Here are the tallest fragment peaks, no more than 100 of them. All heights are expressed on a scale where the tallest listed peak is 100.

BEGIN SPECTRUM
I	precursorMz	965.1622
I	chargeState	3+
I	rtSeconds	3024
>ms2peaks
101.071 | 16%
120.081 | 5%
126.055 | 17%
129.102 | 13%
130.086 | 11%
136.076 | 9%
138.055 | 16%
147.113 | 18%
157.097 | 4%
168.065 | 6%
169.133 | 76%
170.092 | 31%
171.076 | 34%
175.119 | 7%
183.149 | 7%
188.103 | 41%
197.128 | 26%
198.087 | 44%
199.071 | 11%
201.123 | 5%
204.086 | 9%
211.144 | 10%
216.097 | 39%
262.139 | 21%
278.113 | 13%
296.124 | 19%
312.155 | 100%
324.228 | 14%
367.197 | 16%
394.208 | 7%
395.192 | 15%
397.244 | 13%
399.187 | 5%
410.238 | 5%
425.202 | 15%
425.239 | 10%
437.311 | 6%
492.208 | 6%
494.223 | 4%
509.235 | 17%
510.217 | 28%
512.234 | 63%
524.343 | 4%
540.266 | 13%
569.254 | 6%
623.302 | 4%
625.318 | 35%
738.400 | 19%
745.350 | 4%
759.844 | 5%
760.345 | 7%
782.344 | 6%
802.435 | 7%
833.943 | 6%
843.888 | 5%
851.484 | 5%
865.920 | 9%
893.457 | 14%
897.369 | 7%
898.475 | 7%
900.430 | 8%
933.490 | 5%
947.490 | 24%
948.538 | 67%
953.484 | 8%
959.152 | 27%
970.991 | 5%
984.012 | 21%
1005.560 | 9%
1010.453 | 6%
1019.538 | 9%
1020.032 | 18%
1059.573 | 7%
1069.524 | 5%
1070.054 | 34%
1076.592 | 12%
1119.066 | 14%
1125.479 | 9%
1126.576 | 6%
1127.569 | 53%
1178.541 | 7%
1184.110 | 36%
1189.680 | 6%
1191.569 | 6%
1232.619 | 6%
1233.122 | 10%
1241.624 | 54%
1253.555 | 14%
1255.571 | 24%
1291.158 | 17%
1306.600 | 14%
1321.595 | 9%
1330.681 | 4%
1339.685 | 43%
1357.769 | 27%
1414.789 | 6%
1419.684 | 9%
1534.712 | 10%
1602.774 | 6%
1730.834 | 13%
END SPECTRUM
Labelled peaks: 147.113: y1; 262.139: y2; 425.202: y3; 512.234: y4; 625.318: y5; 738.400: y6; 851.484: y7; 948.538: y8; 1076.592: y9; 1189.680: y10; 1357.769: y12; 833.943: y14(2+); 933.490: y16(2+); 984.012: y17(2+); 1019.538: y18(2+); 1070.054: y19(2+); 1127.569: y20(2+); 1184.110: y21(2+); 1241.624: y22(2+); 1291.158: y23(2+); 1339.685: y24(2+); 893.457: y24(3+); 216.097: b2; 129.102: y1-H2O; 130.086: y1-NH3; 494.223: y4-H2O; 1059.573: y9-NH3; 1232.619: y22-H2O(2+); 1330.681: y24-H2O(2+); 198.087: b2-H2O; 199.071: b2-NH3; 296.124: b3-NH3; 394.208: b4-H2O; 395.192: b4-NH3; 509.235: b5-H2O; 510.217: b5-NH3; 623.302: b6-NH3; 759.844: b14-H2O(2+); 843.888: b16-H2O(2+); 900.430: b17-H2O(2+); 1069.524: b20-H2O(2+); 101.071: a1; 188.103: a2; 959.152: p-H2O(3+); 169.133: int(PV-CO); 183.149: int(PL-CO); 197.128: int(PV); 201.123: int(IS); 211.144: int(PL); 312.155: int(PVD); 324.228: int(PLL); 399.187: int(SPVD); 410.238: int(PALQ); 425.239: int(PVDI); 437.311: int(PLLI); 524.343: int(PLLIS); 540.266: int(PVDID); 136.076: Y immonium; 760.345: b14-H2O(2+) 13C; 1020.032: y18(2+) 13C; 1233.122: y22-H2O(2+) 13C
Putative peptide: QSPVDIDTATAQH(+57.02)DPALQPLLISYDK, favoured, 70%
Observed mass: 2892.465 Da

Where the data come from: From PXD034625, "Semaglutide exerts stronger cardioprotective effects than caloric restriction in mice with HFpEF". The specimen is from Mus musculus. Recorded for this sample: material: blood plasma. Enzymatic digestion was performed using trypsin. The method of fragmentation was HCD.